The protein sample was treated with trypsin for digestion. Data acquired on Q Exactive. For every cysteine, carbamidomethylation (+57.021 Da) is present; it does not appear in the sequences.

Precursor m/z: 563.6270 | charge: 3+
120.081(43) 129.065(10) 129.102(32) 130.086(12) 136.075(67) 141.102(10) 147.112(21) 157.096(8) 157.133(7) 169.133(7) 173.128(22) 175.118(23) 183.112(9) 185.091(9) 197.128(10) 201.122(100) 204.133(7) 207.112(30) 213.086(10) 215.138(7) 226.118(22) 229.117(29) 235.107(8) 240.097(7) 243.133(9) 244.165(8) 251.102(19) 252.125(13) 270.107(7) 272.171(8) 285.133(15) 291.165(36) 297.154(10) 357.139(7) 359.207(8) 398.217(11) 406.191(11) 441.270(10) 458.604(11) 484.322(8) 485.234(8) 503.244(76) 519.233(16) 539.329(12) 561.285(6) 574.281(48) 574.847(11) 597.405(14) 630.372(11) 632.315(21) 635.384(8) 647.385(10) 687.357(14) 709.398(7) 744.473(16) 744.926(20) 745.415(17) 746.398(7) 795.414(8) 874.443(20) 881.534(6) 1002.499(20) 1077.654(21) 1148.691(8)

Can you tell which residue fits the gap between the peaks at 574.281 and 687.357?
Gap of 113.076 observed, consistent with residue mass 113.084 for leucine or isoleucine (L/I).

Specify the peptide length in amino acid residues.
15 residues long.

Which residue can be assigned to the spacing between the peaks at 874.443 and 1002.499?
Taking the difference yields 128.056, in agreement with glutamine (Q), residue mass 128.059.

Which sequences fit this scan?
AYFHLLEQIAPDGSK
Conf.: very high, 99%

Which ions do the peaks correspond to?
  147.112 y1
  291.165 y3
  406.191 y4
  503.244 y5
  252.125 y5++
  574.281 y6
  687.357 y7
  235.107 b2
  519.233 b4
  632.315 b5
  874.443 b7
  1002.499 b8
  129.102 y1-H2O
  130.086 y1-NH3
  485.234 y5-H2O
  207.112 a2
  185.091 internal PD-CO
  213.086 internal PD
  215.138 internal LE-CO
  243.133 internal LE
  270.107 internal PDG
  285.133 internal FH
  357.139 internal PDGS
  398.217 internal FHL
  120.081 F immonium
  136.075 Y immonium
Another precursor seems to contribute: DISPQAPVHFLVIPR [z=3] - y1 175.118, b2 229.117, y2 272.171, y4 484.322, y5 597.405, y6 744.473, y7 881.534, y9 1077.654, y10 1148.691